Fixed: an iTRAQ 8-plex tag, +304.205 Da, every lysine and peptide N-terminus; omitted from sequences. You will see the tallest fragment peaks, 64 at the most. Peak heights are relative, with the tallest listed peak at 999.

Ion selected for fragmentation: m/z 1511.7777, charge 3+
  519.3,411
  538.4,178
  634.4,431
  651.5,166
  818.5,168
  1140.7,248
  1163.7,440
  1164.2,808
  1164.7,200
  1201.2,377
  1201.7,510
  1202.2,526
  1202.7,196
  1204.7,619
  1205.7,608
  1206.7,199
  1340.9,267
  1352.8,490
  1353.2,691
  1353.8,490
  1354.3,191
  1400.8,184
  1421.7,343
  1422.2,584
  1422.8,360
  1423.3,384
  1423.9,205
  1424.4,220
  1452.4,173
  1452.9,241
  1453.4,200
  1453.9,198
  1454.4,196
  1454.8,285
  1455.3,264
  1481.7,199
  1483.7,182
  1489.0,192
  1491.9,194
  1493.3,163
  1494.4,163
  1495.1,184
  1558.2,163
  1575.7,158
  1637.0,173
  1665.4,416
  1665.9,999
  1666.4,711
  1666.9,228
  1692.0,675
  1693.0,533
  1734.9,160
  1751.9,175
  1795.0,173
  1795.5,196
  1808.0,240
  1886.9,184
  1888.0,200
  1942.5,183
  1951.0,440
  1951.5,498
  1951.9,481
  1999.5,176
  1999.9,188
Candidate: VDN(deam)ALQSGNSQESVTEQDSKDSTYSLSSTLTLSK
ID confidence: 0.35
Could also be: VDNALQSGN(deam)SQESVTEQDSKDSTYSLSSTLTLSK, 0.30; VDNALQSGNSQESVTEQ(deam)DSKDSTYSLSSTLTLSK, 0.05; VDNALQSGNSQ(deam)ESVTEQDSKDSTYSLSSTLTLSK, 0.05; none of these, 0.25
Measured neutral mass: 4532.311 Da
Interpreted peaks (top candidate): b2 519.3 | y2 538.4 | b3 634.4 | y3 651.5 | b5 818.5 | y8 1140.7 | y16^2 1163.7 | b9 1204.7 | y10 1340.9 | b21^2 1421.7 | y22^2 1493.3 | y23^2 1558.2 | y25^2 1665.4 | y13 1692.0 | y13 13C 1693.0 | b14 1734.9 | a15 1808.0 | y31^2 1951.0

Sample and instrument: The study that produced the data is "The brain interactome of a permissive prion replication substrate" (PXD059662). organism=Mus musculus. The sample: material: brain; treatment: in vivo formaldehyde crosslinking (transcardiac perfusion); extract: anti-PrP immunoprecipitation eluate (HuM-D18 Fab), tryptic peptides. Cleaved with trypsin. The spectra come from Orbitrap Fusion, and fragmentation was by CID. Low-resolution MS/MS; allow 0.5 m/z on fragment masses.